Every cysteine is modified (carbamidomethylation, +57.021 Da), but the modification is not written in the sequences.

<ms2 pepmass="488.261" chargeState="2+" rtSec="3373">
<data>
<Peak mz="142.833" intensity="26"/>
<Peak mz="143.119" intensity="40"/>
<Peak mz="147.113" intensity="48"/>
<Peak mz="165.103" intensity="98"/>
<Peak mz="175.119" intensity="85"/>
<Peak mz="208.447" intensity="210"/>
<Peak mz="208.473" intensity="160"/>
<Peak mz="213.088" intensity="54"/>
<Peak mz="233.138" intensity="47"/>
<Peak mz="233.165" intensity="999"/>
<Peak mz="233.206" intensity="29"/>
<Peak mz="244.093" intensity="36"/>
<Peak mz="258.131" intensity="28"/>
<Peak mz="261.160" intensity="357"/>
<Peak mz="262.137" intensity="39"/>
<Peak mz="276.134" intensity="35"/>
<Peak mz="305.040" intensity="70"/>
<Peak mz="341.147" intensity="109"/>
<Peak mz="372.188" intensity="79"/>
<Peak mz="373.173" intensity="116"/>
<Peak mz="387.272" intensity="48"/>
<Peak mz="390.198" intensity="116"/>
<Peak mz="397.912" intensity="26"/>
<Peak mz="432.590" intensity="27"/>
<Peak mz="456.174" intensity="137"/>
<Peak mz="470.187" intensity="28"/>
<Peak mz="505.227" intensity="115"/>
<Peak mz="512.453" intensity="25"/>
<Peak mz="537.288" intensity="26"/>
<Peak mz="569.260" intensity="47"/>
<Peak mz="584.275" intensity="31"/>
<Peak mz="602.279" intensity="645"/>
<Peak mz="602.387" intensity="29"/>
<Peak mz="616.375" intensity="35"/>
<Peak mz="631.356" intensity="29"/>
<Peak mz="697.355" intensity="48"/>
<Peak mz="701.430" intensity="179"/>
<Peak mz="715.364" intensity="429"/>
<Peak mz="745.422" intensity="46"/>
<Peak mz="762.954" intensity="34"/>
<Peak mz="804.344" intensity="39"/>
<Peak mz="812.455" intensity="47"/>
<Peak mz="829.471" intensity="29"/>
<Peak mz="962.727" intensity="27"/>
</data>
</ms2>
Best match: FILPDQDK
Assignment confidence: very strong
Molecular formula: C45H70N10O14
Theoretical neutral mass: 974.5073 Da
Bond coverage: 6 of 7
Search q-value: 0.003
Protein match: Alpha-1-antichymotrypsin (SERPINA3, P01011)
Organism: Homo sapiens
Measured neutral mass: 974.507 Da
Fragment ions:
147.113 y1
262.137 y2
390.198 y3
505.227 y4
602.279 y5
715.364 y6
261.160 b2
372.188 y3-H2O
373.173 y3-NH3
697.355 b6-NH3
233.165 a2
213.088 int(PD)
244.093 int(DQ)
341.147 int(PDQ)
456.174 int(PDQD)

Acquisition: Species in the dataset: Homo sapiens and Mus musculus. Experimental condition: clinical group: no history of neurological disease; material: cerebrospinal fluid. Digestion of the proteins employed trypsin. The instrument was Q Exactive, and the fragmentation method was HCD.